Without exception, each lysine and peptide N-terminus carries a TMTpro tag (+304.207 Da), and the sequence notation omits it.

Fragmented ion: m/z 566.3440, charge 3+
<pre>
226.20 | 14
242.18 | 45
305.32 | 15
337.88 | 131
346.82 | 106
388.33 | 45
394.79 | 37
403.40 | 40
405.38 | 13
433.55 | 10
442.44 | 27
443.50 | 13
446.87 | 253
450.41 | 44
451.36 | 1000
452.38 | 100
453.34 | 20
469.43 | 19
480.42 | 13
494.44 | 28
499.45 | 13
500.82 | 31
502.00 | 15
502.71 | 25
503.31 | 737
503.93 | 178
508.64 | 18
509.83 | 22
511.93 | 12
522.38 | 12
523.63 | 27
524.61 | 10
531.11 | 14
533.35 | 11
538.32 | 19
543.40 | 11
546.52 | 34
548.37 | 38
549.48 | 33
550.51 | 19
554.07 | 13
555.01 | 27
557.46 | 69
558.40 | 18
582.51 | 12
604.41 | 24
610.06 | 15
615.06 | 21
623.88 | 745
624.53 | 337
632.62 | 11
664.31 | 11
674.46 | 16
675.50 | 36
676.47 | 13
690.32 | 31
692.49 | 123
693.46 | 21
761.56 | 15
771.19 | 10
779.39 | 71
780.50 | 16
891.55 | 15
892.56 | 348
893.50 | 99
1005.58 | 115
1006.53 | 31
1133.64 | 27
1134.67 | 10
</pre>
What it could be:
1. SYHLQIVTK (30%)
2. other (70%)
Assigned peaks:
- 451.36: y1
- 623.88: b8(2+)
- 503.31: y6(2+)
- 892.56: y5
- 446.87: y5(2+)
- 337.88: b3-H2O(2+)
- 692.49: b3
- 1005.58: y6
- 346.82: b3(2+)
- 452.38: y1 isotope
- 893.50: y5 isotope
- 403.40: b4(2+)
- 1006.53: y6 isotope
- 494.44: y6-H2O(2+)
- 615.06: b8-H2O(2+)
- 693.46: b3 isotope

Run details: The sample was obtained from Homo sapiens. Experimental condition: strain: HEK293T; material: cultured cells; extract: AHA-labelled newly synthesized proteins, streptavidin enrichment. The protease used was trypsin. The fragmentation method was CID, and the measurements were made on Orbitrap Fusion Lumos. Fragment tolerance: 0.5 m/z.